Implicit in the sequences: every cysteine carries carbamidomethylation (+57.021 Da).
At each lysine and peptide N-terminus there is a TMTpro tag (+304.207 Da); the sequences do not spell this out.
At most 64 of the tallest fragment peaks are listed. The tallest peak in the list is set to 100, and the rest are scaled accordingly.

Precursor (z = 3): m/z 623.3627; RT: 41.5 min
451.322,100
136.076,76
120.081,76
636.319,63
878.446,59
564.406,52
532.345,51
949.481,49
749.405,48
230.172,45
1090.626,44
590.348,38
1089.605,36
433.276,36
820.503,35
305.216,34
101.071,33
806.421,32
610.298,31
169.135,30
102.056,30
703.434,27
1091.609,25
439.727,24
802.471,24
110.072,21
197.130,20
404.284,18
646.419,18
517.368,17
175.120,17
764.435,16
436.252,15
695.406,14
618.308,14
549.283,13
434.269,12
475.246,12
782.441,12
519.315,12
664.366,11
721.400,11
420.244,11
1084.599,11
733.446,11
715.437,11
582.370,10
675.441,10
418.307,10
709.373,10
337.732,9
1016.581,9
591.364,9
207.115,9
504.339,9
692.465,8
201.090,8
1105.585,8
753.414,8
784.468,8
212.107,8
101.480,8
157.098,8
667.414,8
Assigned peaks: 451.322 y(1) +K | 564.406 y(2) +L | 692.465 y(3) +Q | 549.283 b(2) +ED | 636.319 b(3) +S | 749.405 b(4) +I | 878.446 b(5) +E | 949.481 b(6) +A | 675.441 y(3)-NH3 | 618.308 b(3)-H2O | 101.071 immonium Q | 102.056 immonium E | 305.216 whole tag
Plausible peptides: {"EDSIEAVGAQLK": 0.99}
Modified residues: only the fixed ones; Calculated mass: 1867.0548 Da; Source protein: Phosphatidylinositol 3-kinase regulatory subunit beta (Pik3r2, O08908); Position in protein: 430-441; Observed mass: 1867.066 Da; Order not shown by the fragments: E1-D2, V7-A9

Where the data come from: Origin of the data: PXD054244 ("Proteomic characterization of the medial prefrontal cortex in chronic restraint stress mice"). The sample was taken from Mus musculus. Experimental condition: material: medial prefrontal cortex. Cleavage enzyme: trypsin. Instrument: Orbitrap Fusion Lumos.